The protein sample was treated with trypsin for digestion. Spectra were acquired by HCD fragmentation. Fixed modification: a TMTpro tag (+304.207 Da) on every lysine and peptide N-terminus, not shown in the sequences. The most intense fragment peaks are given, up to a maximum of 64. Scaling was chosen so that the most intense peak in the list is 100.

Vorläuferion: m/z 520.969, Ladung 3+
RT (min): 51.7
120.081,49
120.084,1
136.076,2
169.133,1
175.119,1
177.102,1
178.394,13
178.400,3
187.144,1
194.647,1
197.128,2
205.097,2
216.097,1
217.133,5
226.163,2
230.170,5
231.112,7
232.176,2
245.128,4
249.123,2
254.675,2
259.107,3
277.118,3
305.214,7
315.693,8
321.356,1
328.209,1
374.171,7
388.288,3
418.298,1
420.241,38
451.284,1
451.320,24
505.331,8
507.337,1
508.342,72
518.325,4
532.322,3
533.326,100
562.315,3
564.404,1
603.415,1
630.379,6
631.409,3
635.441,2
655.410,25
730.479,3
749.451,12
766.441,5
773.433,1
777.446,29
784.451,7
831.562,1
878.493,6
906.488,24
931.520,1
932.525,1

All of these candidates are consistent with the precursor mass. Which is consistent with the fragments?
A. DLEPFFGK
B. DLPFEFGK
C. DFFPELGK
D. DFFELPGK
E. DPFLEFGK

Candidate B. b and y ion matches: 9 for A, 13 for B, 5 for C, 5 for D and 10 for E.

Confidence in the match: 0.99
Fragment matches: 120.08 [Imm-F], 177.10 [int FG-CO], 205.10 [int FG], 217.13 [int PF-CO], 226.16 [y1^2], 245.13 [int PF], 249.12 [int FE-CO], 254.68 [y2^2], 259.11 [int FE-H2O], 277.12 [int FE], 305.21 [tag ion], 328.21 [y3^2], 374.17 [int PFE], 420.24 [b1], 451.32 [y1], 505.33 [a2], 508.34 [y2], 533.33 [b2], 630.38 [b3], 655.41 [y3], 749.45 [a4], 766.44 [y4-H2O], 777.45 [b4], 784.45 [y4], 878.49 [a5], 906.49 [b5], 931.52 [y5], 932.53 [y5 iso1]